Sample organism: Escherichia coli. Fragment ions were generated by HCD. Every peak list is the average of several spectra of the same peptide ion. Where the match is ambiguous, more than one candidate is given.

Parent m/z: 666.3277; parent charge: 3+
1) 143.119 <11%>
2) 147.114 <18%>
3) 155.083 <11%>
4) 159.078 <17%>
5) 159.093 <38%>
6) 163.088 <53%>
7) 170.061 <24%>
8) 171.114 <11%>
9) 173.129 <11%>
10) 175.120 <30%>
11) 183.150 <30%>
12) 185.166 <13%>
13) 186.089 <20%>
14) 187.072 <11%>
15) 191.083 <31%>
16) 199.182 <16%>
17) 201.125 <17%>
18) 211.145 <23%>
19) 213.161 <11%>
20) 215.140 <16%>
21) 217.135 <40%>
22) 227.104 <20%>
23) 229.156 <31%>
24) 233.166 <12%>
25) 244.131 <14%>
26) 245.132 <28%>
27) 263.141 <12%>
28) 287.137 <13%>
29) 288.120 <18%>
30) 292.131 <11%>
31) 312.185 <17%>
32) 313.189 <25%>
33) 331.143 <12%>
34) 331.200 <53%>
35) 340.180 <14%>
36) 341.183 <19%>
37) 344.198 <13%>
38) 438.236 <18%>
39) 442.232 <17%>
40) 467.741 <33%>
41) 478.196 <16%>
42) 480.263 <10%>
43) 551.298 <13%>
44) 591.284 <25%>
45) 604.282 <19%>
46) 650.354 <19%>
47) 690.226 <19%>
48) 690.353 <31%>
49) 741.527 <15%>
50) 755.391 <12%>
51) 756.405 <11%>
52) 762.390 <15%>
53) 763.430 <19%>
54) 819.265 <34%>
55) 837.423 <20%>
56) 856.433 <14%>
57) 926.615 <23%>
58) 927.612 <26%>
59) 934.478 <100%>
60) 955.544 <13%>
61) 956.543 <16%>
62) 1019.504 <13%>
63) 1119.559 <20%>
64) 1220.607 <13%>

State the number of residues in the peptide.
Residue count: 18.

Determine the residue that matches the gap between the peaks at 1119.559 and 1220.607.
The residue mass of threonine (T) is 101.048, which matches the gap of 101.048.

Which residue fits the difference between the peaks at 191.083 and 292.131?
The separation is 101.048, consistent with threonine (T) at residue mass 101.048.

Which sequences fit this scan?
[Carbamyl]-FTGEVSLTGQPFVMEPSK
Confidence: 0.99

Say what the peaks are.
y1 = 147.114, a1 = 163.088, b1 = 191.083, y5-H2O^2 = 287.137, int(TGE) = 288.120, b2 = 292.131, y3-H2O = 313.189, b3-H2O = 331.143, y3 = 331.200, int(PFV) = 344.198, y4-H2O = 442.232, y8^2 = 467.741, b4 = 478.196, y5 = 591.284, int(PFVME) = 604.282, y6 = 690.353, y7 = 837.423, y8 = 934.478, y10 = 1119.559, y11 = 1220.607

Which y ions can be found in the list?
y1, y3, y5, y6, y7, y8, y10 and y11.